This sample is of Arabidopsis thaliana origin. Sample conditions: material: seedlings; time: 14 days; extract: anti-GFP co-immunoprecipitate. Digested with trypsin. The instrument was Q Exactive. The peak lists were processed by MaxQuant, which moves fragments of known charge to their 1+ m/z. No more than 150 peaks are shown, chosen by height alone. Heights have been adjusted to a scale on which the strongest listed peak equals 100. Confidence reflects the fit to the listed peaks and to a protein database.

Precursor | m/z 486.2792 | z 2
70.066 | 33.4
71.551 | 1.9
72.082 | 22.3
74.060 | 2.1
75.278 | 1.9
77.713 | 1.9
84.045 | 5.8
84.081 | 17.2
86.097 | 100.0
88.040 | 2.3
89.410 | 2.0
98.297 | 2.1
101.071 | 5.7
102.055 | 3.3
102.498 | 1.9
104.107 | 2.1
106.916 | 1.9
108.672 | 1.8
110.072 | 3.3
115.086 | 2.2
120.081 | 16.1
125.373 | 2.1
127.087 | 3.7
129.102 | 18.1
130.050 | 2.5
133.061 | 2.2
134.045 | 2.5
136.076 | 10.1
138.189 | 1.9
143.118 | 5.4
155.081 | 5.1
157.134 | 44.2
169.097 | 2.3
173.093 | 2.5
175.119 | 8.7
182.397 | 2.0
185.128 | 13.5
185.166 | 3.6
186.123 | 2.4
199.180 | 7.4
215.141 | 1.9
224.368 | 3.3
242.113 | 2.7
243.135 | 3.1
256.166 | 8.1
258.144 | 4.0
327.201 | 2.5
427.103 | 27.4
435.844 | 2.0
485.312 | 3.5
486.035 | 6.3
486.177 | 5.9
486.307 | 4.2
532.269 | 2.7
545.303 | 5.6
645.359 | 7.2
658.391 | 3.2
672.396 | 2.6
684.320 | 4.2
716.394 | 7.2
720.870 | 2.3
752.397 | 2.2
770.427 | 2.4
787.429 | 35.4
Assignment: ALAALRLED
Reliability: 98%
Other candidates: none in contention
PTMs: none
Calculated mass: 970.5447 Da
Precursor mass error: -0.9 ppm
Matched intensity: 46%
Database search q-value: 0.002
Peptide ends: one end was not made by the enzyme
Fragment matches: E-18 immonium = 84.045, L/I immonium = 86.097, D immonium = 88.040, E immonium = 102.055, y1 = 134.045, a2 = 157.134, b2 = 185.128, internal LE-28 = 215.141, internal LE = 243.135, b3 = 256.166, b4 = 327.201, y4 = 532.269, y5 = 645.359, y6 = 716.394, y7 = 787.429